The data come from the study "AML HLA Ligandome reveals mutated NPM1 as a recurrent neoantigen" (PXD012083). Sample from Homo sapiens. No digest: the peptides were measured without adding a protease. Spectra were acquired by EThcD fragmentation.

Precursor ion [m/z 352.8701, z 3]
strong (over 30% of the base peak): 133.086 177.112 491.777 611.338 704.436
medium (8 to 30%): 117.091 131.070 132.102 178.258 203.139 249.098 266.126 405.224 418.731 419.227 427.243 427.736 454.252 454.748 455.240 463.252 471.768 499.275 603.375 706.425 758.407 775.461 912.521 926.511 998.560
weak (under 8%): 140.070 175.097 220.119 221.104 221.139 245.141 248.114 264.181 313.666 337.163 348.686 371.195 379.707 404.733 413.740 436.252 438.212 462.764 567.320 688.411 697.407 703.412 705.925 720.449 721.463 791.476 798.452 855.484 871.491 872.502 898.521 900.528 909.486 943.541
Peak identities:
- y_1, 132.102
- y_2, 203.139
- y_6, 720.449
- y_7, 791.476
- z_5, 603.375
- z_7, 775.461
- z_8, 912.521
- b_2, 266.126
- b_3, 337.163
- b_4, 438.212
- b_6(2+), 371.195
- b_7(2+), 427.736
- b_8(2+), 463.252
- c_4, 455.240
- c_5, 611.338
- c_6, 758.407
- c_6(2+), 379.707
- c_7, 871.491
- c_7(2+), 436.252
- c_8(2+), 471.768
- y_6-NH3, 703.412
- b_2-H2O, 248.114
- b_2-NH3, 249.098
- b_7-H2O(2+), 418.731
- b_7-NH3(2+), 419.227
- b_8-H2O(2+), 454.252
- int(TRF), 405.224
What it could be:
1. QHATRFIAL 99%
Modified residues: none
Chemical formula: C48H77N15O12
Monoisotopic mass: 1055.5876 Da
Mass error: +0.8 ppm
Explained intensity: 43%
Cleavages seen: 8 of 8
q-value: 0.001
Protein's organism: Homo sapiens
Precursor neutral mass: 1055.588 Da
Order not shown by the fragments: none